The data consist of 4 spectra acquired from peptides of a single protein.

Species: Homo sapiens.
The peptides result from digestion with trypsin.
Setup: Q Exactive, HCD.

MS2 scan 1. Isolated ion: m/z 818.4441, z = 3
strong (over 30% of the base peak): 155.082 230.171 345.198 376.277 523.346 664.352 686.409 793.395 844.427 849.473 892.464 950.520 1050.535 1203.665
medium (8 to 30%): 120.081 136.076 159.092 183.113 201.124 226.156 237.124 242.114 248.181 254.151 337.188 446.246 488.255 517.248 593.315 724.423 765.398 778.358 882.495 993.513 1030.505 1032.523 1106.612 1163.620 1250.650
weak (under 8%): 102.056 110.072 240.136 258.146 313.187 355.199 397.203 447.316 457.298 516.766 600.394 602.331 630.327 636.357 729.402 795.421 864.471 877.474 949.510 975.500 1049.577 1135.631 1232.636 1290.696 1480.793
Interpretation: [+229.1629]-N[+0.9840]TFAEVTGLSPGVTYYFK[+229.1629] - secure
Peak assignments: 102.056 imm(E), 120.081 imm(F), 136.076 imm(Y), 155.082 internal PG, 183.113 internal VT-H2O, 201.124 internal VT, 230.171 tag ion, 240.136 internal VTG-H2O, 242.114 internal SPG, 254.151 internal PGV, 258.146 internal VTG, 345.198 b1, 355.199 internal GLSP, 376.277 y1, 446.246 b2, 523.346 y2, 593.315 b3, 602.331 y8²⁺, 636.357 a4, 664.352 b4, 686.409 y3, 765.398 a5, 793.395 b5, 849.473 y4, 864.471 a6, 892.464 b6, 950.520 y5, 975.500 b7-H2O, 993.513 b7, 1032.523 b8-H2O, 1050.535 b8, 1106.612 y7, 1163.620 b9, 1203.665 y8, 1232.636 b10-H2O, 1250.650 b10, 1290.696 y9

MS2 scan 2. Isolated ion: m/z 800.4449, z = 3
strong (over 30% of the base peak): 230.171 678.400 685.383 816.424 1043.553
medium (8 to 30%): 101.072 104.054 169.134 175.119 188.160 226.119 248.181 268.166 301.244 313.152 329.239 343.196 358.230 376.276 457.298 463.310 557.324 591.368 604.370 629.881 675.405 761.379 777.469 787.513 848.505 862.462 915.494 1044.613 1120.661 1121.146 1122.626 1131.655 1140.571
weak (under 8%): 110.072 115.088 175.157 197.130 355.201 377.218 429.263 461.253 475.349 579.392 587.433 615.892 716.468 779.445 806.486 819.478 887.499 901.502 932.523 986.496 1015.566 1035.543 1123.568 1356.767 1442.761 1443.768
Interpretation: [+229.1629]-QAQQMVQPQSPVAVSQSK[+229.1629] - secure
Peak assignments: 101.072 imm(Q), 104.054 imm(M), 169.134 internal PV-CO, 197.130 internal PV, 226.119 internal QP, 230.171 tag ion, 268.166 internal PVA, 313.152 internal PQS, 355.201 internal SPVA, 358.230 b1, 376.276 y1, 429.263 b2, 463.310 y2, 557.324 b3, 591.368 y3, 678.400 y4, 685.383 b4, 777.469 y5, 816.424 b5, 848.505 y6, 887.499 a6, 915.494 b6, 1043.553 b7, 1123.568 b8-NH3, 1131.655 y9, 1356.767 y11

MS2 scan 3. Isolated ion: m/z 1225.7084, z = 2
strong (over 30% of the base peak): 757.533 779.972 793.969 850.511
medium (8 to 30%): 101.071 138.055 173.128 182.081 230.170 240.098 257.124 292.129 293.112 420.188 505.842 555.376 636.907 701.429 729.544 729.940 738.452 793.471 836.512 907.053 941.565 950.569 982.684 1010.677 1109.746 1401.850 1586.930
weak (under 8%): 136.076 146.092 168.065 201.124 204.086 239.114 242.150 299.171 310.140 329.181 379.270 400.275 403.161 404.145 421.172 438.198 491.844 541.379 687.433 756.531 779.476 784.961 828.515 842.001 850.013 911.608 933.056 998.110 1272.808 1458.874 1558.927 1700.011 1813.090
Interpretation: [+229.1629]-GLK[+229.1629]PGVVYEGQLISIQQY - secure
Peak assignments: 101.071 imm(Q), 136.076 imm(Y), 173.128 internal IS-CO, 182.081 y1, 201.124 internal IS, 230.170 tag ion, 242.150 internal QL, 257.124 internal QQ, 292.129 y2-H2O, 293.112 y2-NH3, 299.171 internal GQL, 310.140 y2, 329.181 internal SIQ, 400.275 b2, 420.188 y3-H2O, 421.172 y3-NH3, 438.198 y3, 701.429 b9²⁺, 729.544 a3, 729.940 b10²⁺, 757.533 b3, 784.961 b11-H2O²⁺, 793.969 b11²⁺, 842.001 b12-NH3²⁺, 850.511 b12²⁺, 907.053 b13²⁺, 911.608 b5, 941.565 b14-H2O²⁺, 950.569 b14²⁺, 982.684 a6, 998.110 b15-H2O²⁺, 1010.677 b6, 1109.746 b7, 1272.808 b8, 1401.850 b9, 1458.874 b10, 1558.927 a11, 1586.930 b11, 1700.011 b12, 1813.090 b13

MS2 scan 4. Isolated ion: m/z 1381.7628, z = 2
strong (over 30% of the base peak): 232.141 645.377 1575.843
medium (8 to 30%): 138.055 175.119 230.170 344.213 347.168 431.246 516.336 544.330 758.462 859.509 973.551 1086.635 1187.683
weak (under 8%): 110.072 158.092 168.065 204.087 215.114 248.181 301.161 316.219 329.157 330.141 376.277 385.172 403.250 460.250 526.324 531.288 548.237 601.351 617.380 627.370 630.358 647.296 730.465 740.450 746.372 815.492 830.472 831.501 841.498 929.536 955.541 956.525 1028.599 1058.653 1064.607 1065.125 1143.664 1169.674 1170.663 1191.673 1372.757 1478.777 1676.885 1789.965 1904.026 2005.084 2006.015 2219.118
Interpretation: [+229.1629]-NSITLTNLTPGTEYVVSIVALN[+0.9840]GR - secure
Peak assignments: 158.092 y1-NH3, 175.119 y1, 215.114 y2-NH3, 230.170 tag ion, 232.141 y2, 316.219 a1, 329.157 y3-H2O, 330.141 y3-NH3, 344.213 b1, 347.168 y3, 385.172 internal PGTE, 403.250 a2, 431.246 b2, 460.250 y4, 516.336 a3, 526.324 b3-H2O, 531.288 y5, 544.330 b3, 548.237 internal PGTEY, 617.380 a4, 627.370 b4-H2O, 630.358 y6, 645.377 b4, 730.465 a5, 740.450 b5-H2O, 758.462 b5, 830.472 y8, 841.498 b6-H2O, 859.509 b6, 929.536 y9, 955.541 b7-H2O, 956.525 b7-NH3, 973.551 b7, 1086.635 b8, 1169.674 b9-H2O, 1170.663 b9-NH3, 1187.683 b9, 1191.673 y11, 1372.757 p-H2O²⁺, 1478.777 y14, 1575.843 y15, 1676.885 y16, 1789.965 y17, 1904.026 y18

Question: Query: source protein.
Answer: Fibronectin (FN1, P02751).